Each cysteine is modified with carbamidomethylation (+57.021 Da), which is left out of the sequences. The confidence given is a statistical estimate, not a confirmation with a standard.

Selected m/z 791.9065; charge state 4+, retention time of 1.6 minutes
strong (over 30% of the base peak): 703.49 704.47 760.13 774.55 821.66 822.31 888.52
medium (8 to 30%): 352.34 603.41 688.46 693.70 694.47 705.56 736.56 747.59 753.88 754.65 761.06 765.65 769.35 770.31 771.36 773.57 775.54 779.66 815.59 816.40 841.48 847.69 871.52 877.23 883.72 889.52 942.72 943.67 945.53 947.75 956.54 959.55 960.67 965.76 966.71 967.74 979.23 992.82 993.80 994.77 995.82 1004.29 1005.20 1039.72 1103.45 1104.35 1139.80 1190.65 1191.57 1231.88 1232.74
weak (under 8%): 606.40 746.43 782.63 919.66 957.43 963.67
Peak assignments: 703.49: y6+, 704.47: y6+ isotope, 774.55: y7+, 888.52: y8+, 1004.29: b18++, 889.52: y8+ isotope, 947.75: b17++, 775.54: y7+ isotope, 1231.88: b23++, 352.34: y6++, 736.56: y14++, 1039.72: b19++, 847.69: b15++, 959.55: y9+, 688.46: b13++, 960.67: y9+ isotope, 871.52: y8-NH3+, 919.66: b9+, 606.40: y5+
Top hit: ALLTNVHGLNLDNW(+3.99)QAELAQANAPFNLGR
Confidence: 35%
Alternative assignments: other (65%)

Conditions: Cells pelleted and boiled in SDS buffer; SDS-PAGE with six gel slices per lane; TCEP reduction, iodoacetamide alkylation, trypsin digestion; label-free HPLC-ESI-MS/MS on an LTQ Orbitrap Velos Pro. Protease for the digest: trypsin. Instrument: LTQ Orbitrap Velos. Fragments were measured at unit resolution, so match them within 0.5 m/z.